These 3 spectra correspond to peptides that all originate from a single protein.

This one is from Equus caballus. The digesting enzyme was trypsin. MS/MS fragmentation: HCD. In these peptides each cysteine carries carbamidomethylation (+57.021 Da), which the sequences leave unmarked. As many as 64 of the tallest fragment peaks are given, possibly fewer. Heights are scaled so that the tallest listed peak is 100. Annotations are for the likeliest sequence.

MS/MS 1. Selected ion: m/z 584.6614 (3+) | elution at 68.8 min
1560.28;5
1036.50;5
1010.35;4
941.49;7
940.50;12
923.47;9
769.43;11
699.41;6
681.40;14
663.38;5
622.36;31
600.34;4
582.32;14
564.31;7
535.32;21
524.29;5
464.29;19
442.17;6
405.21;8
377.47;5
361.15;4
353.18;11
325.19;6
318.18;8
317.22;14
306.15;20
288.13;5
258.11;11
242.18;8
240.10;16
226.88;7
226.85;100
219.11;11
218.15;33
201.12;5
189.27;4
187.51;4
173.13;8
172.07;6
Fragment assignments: 172.07 internal GN, 201.12 y2-NH3+, 218.15 y2+, 219.11 internal AF, 240.10 b2-H2O+, 258.11 b2+, 288.13 internal FSA-H2O, 306.15 internal FSA, 317.22 y3+, 318.18 internal AFV, 353.18 b3-H2O+, 405.21 internal SAFV, 464.29 y4+, 535.32 y5+, 582.32 b5-H2O+, 600.34 b5+, 622.36 y6+, 681.40 b6-H2O+, 699.41 b6+, 769.43 y7+, 923.47 y9-NH3+, 940.50 y9+
Candidate peptides: {"EQLKTVLGNFSAFVAK": 0.99}

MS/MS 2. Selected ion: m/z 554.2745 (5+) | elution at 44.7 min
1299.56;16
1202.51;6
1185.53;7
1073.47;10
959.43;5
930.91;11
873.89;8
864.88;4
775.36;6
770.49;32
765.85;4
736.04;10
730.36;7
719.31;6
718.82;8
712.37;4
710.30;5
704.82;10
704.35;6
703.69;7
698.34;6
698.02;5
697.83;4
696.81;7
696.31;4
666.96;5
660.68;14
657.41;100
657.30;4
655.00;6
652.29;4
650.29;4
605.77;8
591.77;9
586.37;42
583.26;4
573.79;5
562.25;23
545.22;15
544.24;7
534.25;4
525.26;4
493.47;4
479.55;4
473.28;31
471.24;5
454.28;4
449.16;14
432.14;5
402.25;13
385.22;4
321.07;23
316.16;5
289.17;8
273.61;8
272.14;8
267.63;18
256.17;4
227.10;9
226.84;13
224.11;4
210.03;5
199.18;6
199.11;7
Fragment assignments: 199.11 internal PE-CO, 227.10 internal PE, 256.17 internal ALA, 272.14 y2-NH3+, 289.17 y2+, 321.07 b2+, 385.22 y3-NH3+, 432.14 b3-NH3+, 449.16 b3+, 454.28 y8++, 473.28 y4+, 534.25 a4+, 544.24 b4-H2O+, 545.22 b4-NH3+, 562.25 b4+, 586.37 y5+, 657.41 y6+, 660.68 y17+++, 703.69 y18+++, 712.37 internal PESERL, 736.04 y19+++, 765.85 b12++, 770.49 y7+, 864.88 b14-H2O++, 873.89 b14++, 930.91 b15++
Candidate peptides: {"CCKLPESERLPCSENHLALALNR": 0.99}

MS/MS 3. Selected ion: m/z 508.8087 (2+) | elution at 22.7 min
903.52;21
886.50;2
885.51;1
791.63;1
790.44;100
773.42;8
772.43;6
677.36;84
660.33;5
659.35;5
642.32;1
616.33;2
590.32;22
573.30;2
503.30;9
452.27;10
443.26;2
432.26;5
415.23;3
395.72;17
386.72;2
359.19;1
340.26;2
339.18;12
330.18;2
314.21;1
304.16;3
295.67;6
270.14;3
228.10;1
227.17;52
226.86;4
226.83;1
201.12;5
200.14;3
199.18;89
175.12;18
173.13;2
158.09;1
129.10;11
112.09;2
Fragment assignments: 112.09 immonium R-NH3, 158.09 y1-NH3+, 173.13 internal LS-CO, 175.12 y1+, 199.18 a2+, 200.14 internal AK, 201.12 internal LS, 227.17 b2+, 295.67 y5++, 304.16 y2+, 314.21 internal LLS, 330.18 y6-H2O++, 339.18 y6++, 340.26 b3+, 359.19 internal LSSA, 386.72 y7-H2O++, 395.72 y7++, 415.23 y3-NH3+, 432.26 y3+, 443.26 y8-H2O++, 452.27 y8++, 503.30 y4+, 573.30 y5-NH3+, 590.32 y5+, 659.35 y6-H2O+, 660.33 y6-NH3+, 677.36 y6+, 772.43 y7-H2O+, 773.42 y7-NH3+, 790.44 y7+, 885.51 y8-H2O+, 886.50 y8-NH3+, 903.52 y8+
Candidate peptides: {"ILLSSAKER": 0.99}

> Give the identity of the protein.
Albumin (ALB, P35747).

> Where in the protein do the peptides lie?
ILLSSAKER (212-220), CCKLPESERLPCSENHLALALNR (460-482), EQLKTVLGNFSAFVAK (565-580).

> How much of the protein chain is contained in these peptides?
The sequence coverage is 48 of 607 residues, equal to 8%.